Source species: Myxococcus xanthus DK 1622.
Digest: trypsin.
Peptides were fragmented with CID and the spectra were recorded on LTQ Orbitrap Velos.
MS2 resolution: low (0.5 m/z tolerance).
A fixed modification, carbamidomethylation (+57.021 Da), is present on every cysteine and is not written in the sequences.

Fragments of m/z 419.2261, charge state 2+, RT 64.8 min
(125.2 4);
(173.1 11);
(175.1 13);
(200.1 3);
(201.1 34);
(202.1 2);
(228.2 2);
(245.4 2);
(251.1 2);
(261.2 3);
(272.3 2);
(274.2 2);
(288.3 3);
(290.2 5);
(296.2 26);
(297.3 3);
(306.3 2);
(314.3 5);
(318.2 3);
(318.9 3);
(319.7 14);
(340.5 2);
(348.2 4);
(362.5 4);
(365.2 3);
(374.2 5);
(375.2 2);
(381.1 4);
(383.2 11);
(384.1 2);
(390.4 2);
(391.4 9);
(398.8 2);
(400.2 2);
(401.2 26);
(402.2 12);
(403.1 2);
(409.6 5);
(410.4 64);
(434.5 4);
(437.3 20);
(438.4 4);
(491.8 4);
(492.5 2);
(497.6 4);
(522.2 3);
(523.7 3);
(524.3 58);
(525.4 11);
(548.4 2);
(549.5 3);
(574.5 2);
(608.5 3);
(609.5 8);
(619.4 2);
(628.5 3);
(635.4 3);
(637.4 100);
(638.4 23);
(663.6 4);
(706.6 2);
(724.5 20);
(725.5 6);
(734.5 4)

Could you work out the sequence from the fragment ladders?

The precursor has m/z 419.2261 and charge 2+, which gives a neutral mass of 836.438 Da.

In the y series, reading runs from the C-terminus and begins at water plus a proton (19.018):
y1 175.1: +156.1 = R
y2 290.2: +115.1 = D
y3 437.3: +147.1 = F
y4 524.3: +87.0 = S
y5 637.4: +113.1 = L/I
y6 724.5: +87.1 = S
What remains between the final y ion and the whole peptide (MH+)? 112.9 = L/I

The b series is read from the N-terminus and starts from a proton (1.007):
b2 201.1: +200.1 = a gap (could be A + E, or L/I + S, or T + V, in either order)
b3 314.3: +113.2 = L/I
b4 401.2: +86.9 = S
b5 548.4: +147.2 = F
Delta (MH+ - H2O - last b): 271.0 = a gap (could be D + R, in either order)

Calculated mass 836.439 Da; matched peptide LSLSFDR. The masses do not tell L from I, so that choice is not read from the ladders.

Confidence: firm
Fragment annotation:
y5: 637.4
parent-H2O++: 410.4
y4: 524.3
b2: 201.1
b3-H2O: 296.2
b4: 401.2
y5 13C: 638.4
y6: 724.5
y3: 437.3
y1: 175.1
y4 13C: 525.4
a2: 173.1
b4-H2O: 383.2
y6 13C: 725.5
y2: 290.2
b3: 314.3
y3 13C: 438.4
a6: 635.4
b5: 548.4
b4-H2O 13C: 384.1
y5-H2O: 619.4